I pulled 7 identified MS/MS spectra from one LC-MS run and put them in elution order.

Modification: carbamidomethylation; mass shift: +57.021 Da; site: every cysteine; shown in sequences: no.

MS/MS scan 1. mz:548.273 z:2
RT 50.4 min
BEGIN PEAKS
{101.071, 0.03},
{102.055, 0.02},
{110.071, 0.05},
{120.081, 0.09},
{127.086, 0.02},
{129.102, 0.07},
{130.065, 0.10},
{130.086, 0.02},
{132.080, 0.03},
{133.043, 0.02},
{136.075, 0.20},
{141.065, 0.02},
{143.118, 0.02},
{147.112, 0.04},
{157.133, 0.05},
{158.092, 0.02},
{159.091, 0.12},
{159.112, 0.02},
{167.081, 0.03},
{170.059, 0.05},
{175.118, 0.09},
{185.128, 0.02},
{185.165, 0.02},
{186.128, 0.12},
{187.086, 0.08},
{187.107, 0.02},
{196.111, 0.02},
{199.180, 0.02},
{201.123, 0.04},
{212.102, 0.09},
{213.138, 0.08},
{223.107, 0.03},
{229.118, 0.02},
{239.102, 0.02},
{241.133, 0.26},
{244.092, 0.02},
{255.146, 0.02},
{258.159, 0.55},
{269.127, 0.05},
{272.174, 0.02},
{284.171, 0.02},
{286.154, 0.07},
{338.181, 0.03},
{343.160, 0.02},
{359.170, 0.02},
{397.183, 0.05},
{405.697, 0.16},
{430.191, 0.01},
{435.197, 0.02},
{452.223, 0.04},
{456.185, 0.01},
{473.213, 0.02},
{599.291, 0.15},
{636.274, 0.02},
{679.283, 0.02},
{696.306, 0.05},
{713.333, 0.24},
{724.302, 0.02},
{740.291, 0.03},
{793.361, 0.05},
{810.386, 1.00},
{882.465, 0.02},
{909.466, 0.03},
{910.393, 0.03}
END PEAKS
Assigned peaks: 175.12 -> y1 +R; 338.18 -> y2 +Y; 452.22 -> y3 +N; 599.29 -> y4 +F; 713.33 -> y5 +N; 810.39 -> y6 +P; 405.70 -> y6++; 286.15 -> b2 +WV; 158.09 -> y1-NH3; 435.20 -> y3-NH3; 696.31 -> y5-NH3; 793.36 -> y6-NH3; 397.18 -> y6-NH3++; 258.16 -> a2; 212.10 -> int PN; 359.17 -> int PNF; 473.21 -> int PNFN; 636.27 -> int PNFNY; 120.08 -> Imm-F; 136.08 -> Imm-Y; 159.09 -> Imm-W
Interpretation: WVPNFNYR 0.99

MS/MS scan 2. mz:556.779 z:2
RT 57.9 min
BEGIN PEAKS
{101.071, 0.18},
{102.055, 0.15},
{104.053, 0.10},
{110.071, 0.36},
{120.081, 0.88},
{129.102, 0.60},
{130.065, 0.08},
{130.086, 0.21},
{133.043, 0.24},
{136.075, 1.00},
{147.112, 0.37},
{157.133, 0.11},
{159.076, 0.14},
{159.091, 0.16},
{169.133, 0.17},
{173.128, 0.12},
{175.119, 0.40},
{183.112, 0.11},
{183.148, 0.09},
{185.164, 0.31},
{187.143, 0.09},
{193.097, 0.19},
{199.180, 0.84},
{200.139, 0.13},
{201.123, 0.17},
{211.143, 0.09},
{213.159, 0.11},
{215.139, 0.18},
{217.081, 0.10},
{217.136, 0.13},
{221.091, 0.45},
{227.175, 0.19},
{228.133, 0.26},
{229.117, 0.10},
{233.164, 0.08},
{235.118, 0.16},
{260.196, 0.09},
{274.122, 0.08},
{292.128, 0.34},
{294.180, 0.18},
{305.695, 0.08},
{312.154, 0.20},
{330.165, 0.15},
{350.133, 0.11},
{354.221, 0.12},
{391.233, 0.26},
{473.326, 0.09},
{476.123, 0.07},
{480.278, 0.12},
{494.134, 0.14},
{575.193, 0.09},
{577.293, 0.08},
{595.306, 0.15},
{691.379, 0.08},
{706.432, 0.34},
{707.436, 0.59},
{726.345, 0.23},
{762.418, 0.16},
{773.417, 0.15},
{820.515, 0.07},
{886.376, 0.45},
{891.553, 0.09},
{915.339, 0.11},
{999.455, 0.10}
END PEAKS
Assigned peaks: 147.11 -> y1 +K; 294.18 -> y2 +F; 480.28 -> y4 +SV; 595.31 -> y5 +D; 726.35 -> y6 +M; 886.38 -> y7 +C; 999.46 -> y8 +L; 227.18 -> b2 +LL; 129.10 -> y1-H2O; 130.09 -> y1-NH3; 577.29 -> y5-H2O; 199.18 -> a2; 494.13 -> int CMDS; 104.05 -> Imm-M; 120.08 -> Imm-F; 133.04 -> Imm-C(cam)
Interpretation: LLCMDSVFK 0.99

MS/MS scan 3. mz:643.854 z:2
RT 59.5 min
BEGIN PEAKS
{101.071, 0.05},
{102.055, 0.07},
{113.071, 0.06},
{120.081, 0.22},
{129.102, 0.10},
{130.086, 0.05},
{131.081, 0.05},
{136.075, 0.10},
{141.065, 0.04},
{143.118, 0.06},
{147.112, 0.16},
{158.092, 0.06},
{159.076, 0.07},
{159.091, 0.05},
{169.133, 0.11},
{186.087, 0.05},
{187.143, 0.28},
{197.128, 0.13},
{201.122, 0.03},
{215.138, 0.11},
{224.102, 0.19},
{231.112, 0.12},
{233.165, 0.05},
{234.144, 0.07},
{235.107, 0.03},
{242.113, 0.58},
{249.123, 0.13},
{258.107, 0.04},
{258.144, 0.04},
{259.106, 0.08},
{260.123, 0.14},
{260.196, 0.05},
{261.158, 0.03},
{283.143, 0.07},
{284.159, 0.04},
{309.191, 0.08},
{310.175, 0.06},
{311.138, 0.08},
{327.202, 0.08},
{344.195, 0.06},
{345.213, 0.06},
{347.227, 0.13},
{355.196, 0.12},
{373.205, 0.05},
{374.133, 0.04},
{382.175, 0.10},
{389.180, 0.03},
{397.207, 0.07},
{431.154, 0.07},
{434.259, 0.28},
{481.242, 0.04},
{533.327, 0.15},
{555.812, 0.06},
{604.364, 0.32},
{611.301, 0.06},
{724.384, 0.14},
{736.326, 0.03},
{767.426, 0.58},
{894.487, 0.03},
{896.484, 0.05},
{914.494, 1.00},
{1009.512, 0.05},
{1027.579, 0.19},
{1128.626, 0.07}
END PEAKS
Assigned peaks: 147.11 -> y1 +K; 260.20 -> y2 +L; 347.23 -> y3 +S; 434.26 -> y4 +S; 533.33 -> y5 +V; 604.36 -> y6 +A; 767.43 -> y7 +Y; 914.49 -> y8 +F; 1027.58 -> y9 +I; 1128.63 -> y10 +T; 159.08 -> b2 +AS; 260.12 -> b3 +T; 373.21 -> b4 +I; 129.10 -> y1-H2O; 130.09 -> y1-NH3; 896.48 -> y8-H2O; 555.81 -> y10-H2O++; 141.07 -> b2-H2O; 242.11 -> b3-H2O; 355.20 -> b4-H2O; 131.08 -> a2; 345.21 -> a4; 187.14 -> int TI-CO; 197.13 -> int TI-H2O; 201.12 -> int SL; 215.14 -> int TI; 233.17 -> int IF-CO; 235.11 -> int YA; 258.14 -> int AVS; 261.16 -> int IF; 283.14 -> int FY-CO; 311.14 -> int FY; 382.18 -> int FYA; 481.24 -> int FYAV; 120.08 -> Imm-F; 136.08 -> Imm-Y
Interpretation: ASTIFYAVSSLK 0.99

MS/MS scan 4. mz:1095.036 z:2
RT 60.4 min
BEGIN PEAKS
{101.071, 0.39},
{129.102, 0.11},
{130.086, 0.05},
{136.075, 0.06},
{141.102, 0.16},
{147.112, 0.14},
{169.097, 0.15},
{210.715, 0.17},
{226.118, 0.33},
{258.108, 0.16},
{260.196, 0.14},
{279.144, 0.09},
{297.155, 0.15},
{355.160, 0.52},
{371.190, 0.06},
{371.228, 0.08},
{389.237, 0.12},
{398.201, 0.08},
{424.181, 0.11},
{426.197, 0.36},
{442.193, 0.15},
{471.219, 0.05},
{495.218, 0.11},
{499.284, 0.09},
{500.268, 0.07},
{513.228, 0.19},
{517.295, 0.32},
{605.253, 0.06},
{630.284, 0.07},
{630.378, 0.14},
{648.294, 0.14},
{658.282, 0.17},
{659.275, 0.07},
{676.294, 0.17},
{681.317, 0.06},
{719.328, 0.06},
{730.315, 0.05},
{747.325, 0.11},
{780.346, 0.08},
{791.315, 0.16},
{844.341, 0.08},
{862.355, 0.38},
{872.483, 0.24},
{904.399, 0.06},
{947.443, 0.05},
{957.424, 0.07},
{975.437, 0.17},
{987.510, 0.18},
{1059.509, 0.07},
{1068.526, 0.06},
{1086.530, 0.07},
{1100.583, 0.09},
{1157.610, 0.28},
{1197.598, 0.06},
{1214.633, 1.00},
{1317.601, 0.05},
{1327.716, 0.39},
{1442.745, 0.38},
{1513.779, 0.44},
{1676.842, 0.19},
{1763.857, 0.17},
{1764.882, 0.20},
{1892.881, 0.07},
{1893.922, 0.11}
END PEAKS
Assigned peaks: 147.11 -> y1 +K; 260.20 -> y2 +I; 389.24 -> y3 +E; 517.30 -> y4 +Q; 630.38 -> y5 +I; 872.48 -> y7 +NQ; 987.51 -> y8 +D; 1100.58 -> y9 +L; 1157.61 -> y10 +G; 1214.63 -> y11 +G; 1327.72 -> y12 +I; 1442.75 -> y13 +D; 1513.78 -> y14 +A; 1676.84 -> y15 +Y; 1059.51 -> y19++; 169.10 -> b2 +AP; 297.16 -> b3 +Q; 426.20 -> b4 +E; 513.23 -> b5 +S; 676.29 -> b6 +Y; 747.33 -> b7 +A; 862.36 -> b8 +D; 975.44 -> b9 +I; 1317.60 -> b13; 129.10 -> y1-H2O; 130.09 -> y1-NH3; 371.23 -> y3-H2O; 499.28 -> y4-H2O; 500.27 -> y4-NH3; 1197.60 -> y11-NH3; 279.14 -> b3-H2O; 495.22 -> b5-H2O; 658.28 -> b6-H2O; 844.34 -> b8-H2O; 957.42 -> b9-H2O; 141.10 -> a2; 398.20 -> a4; 648.29 -> a6; 947.44 -> a9; 1086.53 -> precursor-NH3++; 226.12 -> int PQ; 258.11 -> int QE; 355.16 -> int PQE; 371.19 -> int IQE; 442.19 -> int PQES; 471.22 -> int LDNQ; 605.25 -> int PQESY; 101.07 -> Imm-Q; 136.08 -> Imm-Y
Interpretation: APQESYADIGGLDNQIQEIK 0.99

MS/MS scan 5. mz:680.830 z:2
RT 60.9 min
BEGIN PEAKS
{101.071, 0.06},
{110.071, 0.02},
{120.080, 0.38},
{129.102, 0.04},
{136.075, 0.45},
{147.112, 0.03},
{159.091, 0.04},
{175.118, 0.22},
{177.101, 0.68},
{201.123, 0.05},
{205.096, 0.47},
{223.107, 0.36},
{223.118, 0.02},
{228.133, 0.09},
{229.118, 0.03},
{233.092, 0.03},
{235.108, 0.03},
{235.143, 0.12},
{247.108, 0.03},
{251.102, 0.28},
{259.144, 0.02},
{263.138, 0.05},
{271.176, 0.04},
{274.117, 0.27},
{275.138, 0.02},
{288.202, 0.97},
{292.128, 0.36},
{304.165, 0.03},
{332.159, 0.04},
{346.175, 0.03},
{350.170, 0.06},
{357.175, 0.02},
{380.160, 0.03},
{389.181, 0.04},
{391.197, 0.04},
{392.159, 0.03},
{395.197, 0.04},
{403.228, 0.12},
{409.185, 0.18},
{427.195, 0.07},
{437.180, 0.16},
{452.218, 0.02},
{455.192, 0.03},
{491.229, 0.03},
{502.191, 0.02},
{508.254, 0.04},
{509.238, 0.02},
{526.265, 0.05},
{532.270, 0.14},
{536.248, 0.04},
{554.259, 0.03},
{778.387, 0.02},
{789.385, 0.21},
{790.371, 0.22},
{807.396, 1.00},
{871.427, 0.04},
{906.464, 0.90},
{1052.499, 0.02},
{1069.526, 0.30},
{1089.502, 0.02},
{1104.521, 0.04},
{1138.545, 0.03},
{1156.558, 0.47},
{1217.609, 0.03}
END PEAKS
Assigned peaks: 175.12 -> y1 +R; 288.20 -> y2 +I; 403.23 -> y3 +D; 532.27 -> y4 +E; 807.40 -> y6 +QF; 906.46 -> y7 +V; 1069.53 -> y8 +Y; 1156.56 -> y9 +S; 205.10 -> b2 +GF; 292.13 -> b3 +S; 455.19 -> b4 +Y; 554.26 -> b5 +V; 271.18 -> y2-NH3; 789.39 -> y6-H2O; 790.37 -> y6-NH3; 395.20 -> y6-H2O++; 1052.50 -> y8-NH3; 526.27 -> y8-H2O++; 1138.55 -> y9-H2O; 274.12 -> b3-H2O; 437.18 -> b4-H2O; 536.25 -> b5-H2O; 177.10 -> a2; 427.20 -> a4; 201.12 -> int DI-CO; 223.11 -> int SY-CO; 228.13 -> int VQ; 229.12 -> int DI; 233.09 -> int SY-H2O; 235.11 -> int FS; 235.14 -> int YV-CO; 251.10 -> int SY; 263.14 -> int YV; 332.16 -> int SYV-H2O; 350.17 -> int SYV; 391.20 -> int YVQ; 101.07 -> Imm-Q; 120.08 -> Imm-F; 136.08 -> Imm-Y
Interpretation: GFSYVQFEDIR 0.99

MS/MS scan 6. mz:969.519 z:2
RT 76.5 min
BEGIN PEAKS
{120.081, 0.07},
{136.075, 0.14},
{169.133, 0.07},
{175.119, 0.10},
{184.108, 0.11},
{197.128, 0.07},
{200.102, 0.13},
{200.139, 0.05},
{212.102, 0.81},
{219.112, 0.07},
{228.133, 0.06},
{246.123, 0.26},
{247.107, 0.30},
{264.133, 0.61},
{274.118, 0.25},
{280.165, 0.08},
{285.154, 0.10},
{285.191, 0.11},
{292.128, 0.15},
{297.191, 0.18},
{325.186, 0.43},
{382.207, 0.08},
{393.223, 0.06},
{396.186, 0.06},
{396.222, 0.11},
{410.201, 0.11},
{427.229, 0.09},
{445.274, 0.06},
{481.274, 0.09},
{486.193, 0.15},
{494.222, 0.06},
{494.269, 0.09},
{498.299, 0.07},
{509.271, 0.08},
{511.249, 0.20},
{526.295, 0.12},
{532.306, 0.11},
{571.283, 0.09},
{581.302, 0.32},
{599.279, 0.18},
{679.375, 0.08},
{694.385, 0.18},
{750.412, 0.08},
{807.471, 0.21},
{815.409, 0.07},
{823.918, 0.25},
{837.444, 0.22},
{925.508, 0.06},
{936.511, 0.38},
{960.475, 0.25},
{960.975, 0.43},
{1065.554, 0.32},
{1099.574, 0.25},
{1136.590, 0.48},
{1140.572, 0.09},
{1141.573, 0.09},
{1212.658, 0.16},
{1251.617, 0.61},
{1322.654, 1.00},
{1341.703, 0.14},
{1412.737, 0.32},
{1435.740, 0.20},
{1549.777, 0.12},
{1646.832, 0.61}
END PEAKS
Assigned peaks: 445.27 -> y4; 532.31 -> y5 +S; 679.38 -> y6 +F; 750.41 -> y7 +A; 837.44 -> y8 +S; 936.51 -> y9 +V; 1099.57 -> y10 +Y; 1212.66 -> y11 +L; 1341.70 -> y12 +E; 1412.74 -> y13 +A; 200.10 -> b3 +AAG; 427.23 -> b5 +LN; 526.30 -> b6 +V; 200.14 -> y2-H2O; 410.20 -> b5-NH3; 509.27 -> b6-NH3; 498.30 -> a6; 120.08 -> Imm-F; 136.08 -> Imm-Y
Interpretation: AAGLNVAELYVSAFSNLAK 0.99
Likely interfering peptide: QYPNIADAEELLSTAFR (2+, m/z 969.48): 175.12 -> y1; 292.13 -> b2; 393.22 -> y3; 494.27 -> y4; 581.30 -> y5; 694.39 -> y6; 807.47 -> y7; 1065.55 -> y9; 1136.59 -> y10; 1251.62 -> y11; 1322.65 -> y12; 1435.74 -> y13; 1549.78 -> y14; 1646.83 -> y15

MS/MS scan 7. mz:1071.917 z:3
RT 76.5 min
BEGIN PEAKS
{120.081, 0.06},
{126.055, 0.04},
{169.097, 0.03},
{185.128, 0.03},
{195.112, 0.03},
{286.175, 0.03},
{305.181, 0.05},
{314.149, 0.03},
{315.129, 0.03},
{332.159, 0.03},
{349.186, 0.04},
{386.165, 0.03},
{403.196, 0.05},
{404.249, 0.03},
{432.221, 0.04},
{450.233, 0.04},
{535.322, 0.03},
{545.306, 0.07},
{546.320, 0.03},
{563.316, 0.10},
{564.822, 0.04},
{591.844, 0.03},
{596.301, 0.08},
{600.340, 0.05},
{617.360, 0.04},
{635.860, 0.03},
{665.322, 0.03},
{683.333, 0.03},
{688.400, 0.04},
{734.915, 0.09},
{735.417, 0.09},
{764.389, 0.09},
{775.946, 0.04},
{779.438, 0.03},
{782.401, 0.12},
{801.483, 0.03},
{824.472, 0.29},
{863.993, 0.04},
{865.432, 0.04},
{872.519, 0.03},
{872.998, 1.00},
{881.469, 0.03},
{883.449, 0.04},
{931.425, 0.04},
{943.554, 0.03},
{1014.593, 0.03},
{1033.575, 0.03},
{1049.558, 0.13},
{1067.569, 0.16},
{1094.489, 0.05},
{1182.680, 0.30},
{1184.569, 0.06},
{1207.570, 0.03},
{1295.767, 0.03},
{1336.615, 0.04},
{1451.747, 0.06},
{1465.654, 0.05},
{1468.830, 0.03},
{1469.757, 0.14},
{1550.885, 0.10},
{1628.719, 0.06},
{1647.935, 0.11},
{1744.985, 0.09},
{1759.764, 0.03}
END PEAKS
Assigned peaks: 305.18 -> y3 +SAK; 404.25 -> y4 +V; 546.32 -> y6 +AA; 617.36 -> y7 +A; 688.40 -> y8 +A; 801.48 -> y9 +L; 872.52 -> y10 +A; 943.55 -> y11 +A; 1014.59 -> y12 +A; 1182.68 -> y14 +PA; 591.84 -> y14++; 1295.77 -> y15 +L; 1550.89 -> y18 +PGT; 775.95 -> y18++; 1647.94 -> y19 +P; 824.47 -> y19++; 1744.99 -> y20 +P; 873.00 -> y20++; 185.13 -> b2 +AI; 286.18 -> b3 +T; 881.47 -> b10; 1067.57 -> b12 +SV; 1469.76 -> b16; 863.99 -> y20-H2O++; 1049.56 -> b12-H2O; 1451.75 -> b16-H2O; 169.10 -> int AP; 195.11 -> int PP; 314.15 -> int PSF-H2O; 332.16 -> int PSF; 349.19 -> int PPPG; 386.17 -> int PSSGG; 403.20 -> int PSFA; 450.23 -> int PPPGT; 563.32 -> int PPPGTL; 120.08 -> Imm-F
Interpretation: AITPPSSGGLSVPSFAPPPGTLPAAAALAAAAVSAK 0.99

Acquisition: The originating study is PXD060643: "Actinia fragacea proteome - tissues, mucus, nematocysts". Sample organism: Actinia fragacea. Sample conditions: material: nematocysts; extract: SDT buffer protein extract, trypsin digest. Proteins were proteolysed with trypsin. Instrument: Q Exactive HF.